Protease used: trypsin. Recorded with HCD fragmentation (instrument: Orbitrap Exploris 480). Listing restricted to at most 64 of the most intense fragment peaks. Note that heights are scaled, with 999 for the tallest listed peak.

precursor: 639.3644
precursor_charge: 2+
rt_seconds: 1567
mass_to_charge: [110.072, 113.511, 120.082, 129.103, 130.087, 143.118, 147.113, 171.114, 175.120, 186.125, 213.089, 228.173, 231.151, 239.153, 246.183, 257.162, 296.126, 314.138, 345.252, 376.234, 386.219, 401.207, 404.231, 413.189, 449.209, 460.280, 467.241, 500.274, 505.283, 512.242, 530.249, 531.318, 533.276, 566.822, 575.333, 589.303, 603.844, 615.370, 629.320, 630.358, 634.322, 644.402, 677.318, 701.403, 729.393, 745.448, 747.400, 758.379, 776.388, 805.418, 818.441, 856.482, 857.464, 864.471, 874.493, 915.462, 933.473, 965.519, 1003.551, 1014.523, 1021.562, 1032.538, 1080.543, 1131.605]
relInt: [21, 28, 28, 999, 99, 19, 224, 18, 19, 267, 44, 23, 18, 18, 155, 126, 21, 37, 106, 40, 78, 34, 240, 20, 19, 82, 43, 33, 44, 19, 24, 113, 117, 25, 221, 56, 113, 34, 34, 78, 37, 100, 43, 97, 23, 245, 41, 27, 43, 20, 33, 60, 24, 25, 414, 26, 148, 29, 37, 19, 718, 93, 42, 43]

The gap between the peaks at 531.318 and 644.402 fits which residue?
Spacing 113.084 -> leucine or isoleucine (L/I), residue mass 113.084.

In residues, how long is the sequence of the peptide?
The peptide has 12 residues.

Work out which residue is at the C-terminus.
Lysine, K.

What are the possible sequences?
AGKFETLADVVK (0.99)

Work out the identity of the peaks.
120.08 [F immonium]; 129.10 [y1-H2O]; 130.09 [y1-NH3]; 147.11 [y1]; 186.13 [internal-GK]; 228.17 [y2-H2O]; 239.15 [b3-H2O]; 246.18 [y2]; 257.16 [b3]; 345.25 [y3]; 376.23 [a4]; 386.22 [b4-H2O]; 401.21 [internal-TLAD]; 404.23 [b4]; 460.28 [y4]; 467.24 [b9^2]; 531.32 [y5]; 533.28 [b5]; 566.82 [y10-NH3^2]; 575.33 [y10^2]; 603.84 [y11^2]; 630.36 [precursor-H2O^2]; 634.32 [b6]; 644.40 [y6]; 729.39 [b7-H2O]; 745.45 [y7]; 747.40 [b7]; 818.44 [b8]; 856.48 [y8-H2O]; 857.46 [y8-NH3]; 874.49 [y8]; 915.46 [b9-H2O]; 933.47 [b9]; 1003.55 [y9-H2O]; 1014.52 [b10-H2O]; 1021.56 [y9]; 1032.54 [b10]; 1131.61 [b11]
Apparently also in the isolation window: VPDTYPVGAMVK/2 at m/z 638.84, with 505.28 [y5]; 701.40 [y7]; 864.47 [y8]; 965.52 [y9]; 1080.54 [y10]